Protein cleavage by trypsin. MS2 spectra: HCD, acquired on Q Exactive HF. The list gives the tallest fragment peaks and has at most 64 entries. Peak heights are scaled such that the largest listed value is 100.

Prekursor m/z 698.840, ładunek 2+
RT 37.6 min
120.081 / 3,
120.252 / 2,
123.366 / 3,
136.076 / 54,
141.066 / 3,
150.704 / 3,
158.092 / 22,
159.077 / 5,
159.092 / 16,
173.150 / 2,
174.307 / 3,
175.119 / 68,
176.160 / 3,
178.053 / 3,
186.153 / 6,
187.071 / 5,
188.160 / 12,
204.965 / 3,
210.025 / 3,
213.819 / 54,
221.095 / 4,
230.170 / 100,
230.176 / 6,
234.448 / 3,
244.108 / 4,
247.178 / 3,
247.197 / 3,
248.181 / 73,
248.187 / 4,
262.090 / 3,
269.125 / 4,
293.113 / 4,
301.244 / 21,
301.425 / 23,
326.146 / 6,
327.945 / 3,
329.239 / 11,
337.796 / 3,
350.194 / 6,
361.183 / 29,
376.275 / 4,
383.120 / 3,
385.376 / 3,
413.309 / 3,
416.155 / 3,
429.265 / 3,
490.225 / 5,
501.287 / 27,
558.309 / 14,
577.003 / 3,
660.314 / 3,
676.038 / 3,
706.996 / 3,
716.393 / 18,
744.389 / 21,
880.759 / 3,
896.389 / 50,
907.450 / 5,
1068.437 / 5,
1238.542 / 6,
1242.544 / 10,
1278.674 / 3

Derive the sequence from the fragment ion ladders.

For the precursor at m/z 698.840 in charge state 2+, the neutral mass is 1395.665 Da.

y ladder as read from the C-terminus, with water plus a proton (19.018) as the base:
y1 175.119: +156.101 = R
y? 361.183: +186.064 = maybe W, or A + D, or E + G; order not shown
y? 490.225: +129.042 = E
y? 896.389: +406.164 = a stretch of undetermined residues
y? 1068.437: +172.048 = maybe D + G; order not shown
Interval from the last y ion to the full peptide (MH+): 328.24 = V with the terminal +229.16

We read the b series from the N-terminus, starting from a proton (1.007):
b1 329.239: +328.232 = V with the terminal +229.16
b3 501.287: +172.048 = maybe D + G; order not shown
b4 558.309: +57.022 = G
b5 744.389: +186.080 = W
b6 907.450: +163.061 = Y

These singly charged ions give only part of the sequence: (+229.16)-V[172.048]GWYE[186.064]R.

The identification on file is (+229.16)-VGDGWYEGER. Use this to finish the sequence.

GD accounts for the 172.048 gap (calc. 172.048).
GE accounts for the 186.064 gap (calc. 186.064).
The whole peptide comes to 1395.662 Da, against 1395.665 measured.

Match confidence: confident
Assignments:
mz,ion
136.076,imm(Y)
158.092,y1-NH3
159.077,internal-EG-CO
159.092,imm(W)
175.119,y1
187.071,internal-EG
230.170,intact tag
244.108,internal-GW
293.113,internal-YE
301.244,a1
329.239,b1
361.183,y3
416.155,internal-GDGW
490.225,y4
501.287,b3
558.309,b4
716.393,a5
744.389,b5
896.389,y7
907.450,b6
1068.437,y9